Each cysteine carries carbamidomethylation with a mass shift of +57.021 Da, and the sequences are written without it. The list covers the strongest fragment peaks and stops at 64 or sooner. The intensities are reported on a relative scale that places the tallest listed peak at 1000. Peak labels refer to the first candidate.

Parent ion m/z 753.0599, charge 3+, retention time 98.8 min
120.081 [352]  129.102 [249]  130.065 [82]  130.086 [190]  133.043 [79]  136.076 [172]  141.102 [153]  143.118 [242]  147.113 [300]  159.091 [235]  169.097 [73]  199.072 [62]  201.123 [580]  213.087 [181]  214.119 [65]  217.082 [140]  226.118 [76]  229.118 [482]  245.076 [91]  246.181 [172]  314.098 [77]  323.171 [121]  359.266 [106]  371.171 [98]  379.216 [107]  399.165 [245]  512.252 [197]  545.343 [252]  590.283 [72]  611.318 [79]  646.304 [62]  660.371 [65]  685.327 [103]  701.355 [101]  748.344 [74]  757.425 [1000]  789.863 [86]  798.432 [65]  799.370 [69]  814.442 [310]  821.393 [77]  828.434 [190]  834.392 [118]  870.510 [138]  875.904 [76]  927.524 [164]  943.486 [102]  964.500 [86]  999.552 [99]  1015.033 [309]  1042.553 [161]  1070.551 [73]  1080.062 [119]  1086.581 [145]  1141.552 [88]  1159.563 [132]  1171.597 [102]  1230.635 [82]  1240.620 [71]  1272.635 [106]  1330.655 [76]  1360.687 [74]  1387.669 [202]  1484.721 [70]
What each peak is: y1-H2O 129.10, y1-NH3 130.09, y1 147.11, imm. W 159.09, int(ES-H2O) 199.07, a2 201.12, int(PD) 213.09, int(ES) 217.08, b2 229.12, int(DE) 245.08, y2 246.18, y3 359.27, y6^2+ 379.22, int(PDW) 399.17, int(LPDW) 512.25, y4 545.34, int(PDWLV) 611.32, y5 660.37, b12-H2O^2+ 685.33, b6 701.36, y6 757.43, b7 814.44, y7 870.51, b8 927.52, y8 999.55, y17^2+ 1015.03, b9 1042.55, y18-H2O^2+ 1070.55, y9 1086.58, b10 1171.60, b11-H2O 1240.62, y11 1330.66, b12 1387.67
Peptide call: VETQSRLIDESELPDWLVK 99%
Modifications: none | Molecular formula: C100H161N25O34 | Error: -2.6 ppm | Matched intensity: 67% | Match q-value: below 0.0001 | Observed mass: 2256.158 Da | Residues whose order the peaks leave open: V1-E2, T3-R6

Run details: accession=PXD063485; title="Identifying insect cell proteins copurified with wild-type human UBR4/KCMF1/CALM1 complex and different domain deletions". The sample material stems from Trichoplusia ni. Human UBR4/KCMF1/CALM1 E4 ubiquitin ligase complexes (wild type and deletions of the KCMF1 ZZ-DZB domain, the UBR4 BS2 domain or the UBR4 UBL domain) were purified from insect cells. LC-MS identified insect proteins that copurify with the complexes, looking for proteins lost on domain deletion. Digests with three proteases were used to map the native N-termini of the copurified proteins. Each run is a combined search result covering several complex variants. Sample details: strain: High Five cells; material: purified recombinant human UBR4/KCMF1/CALM1 complex with copurified insect proteins; extract: HisTrap affinity and size-exclusion purification. The digesting enzyme was trypsin. Note that the data were acquired on Orbitrap Exploris 480 with HCD fragmentation.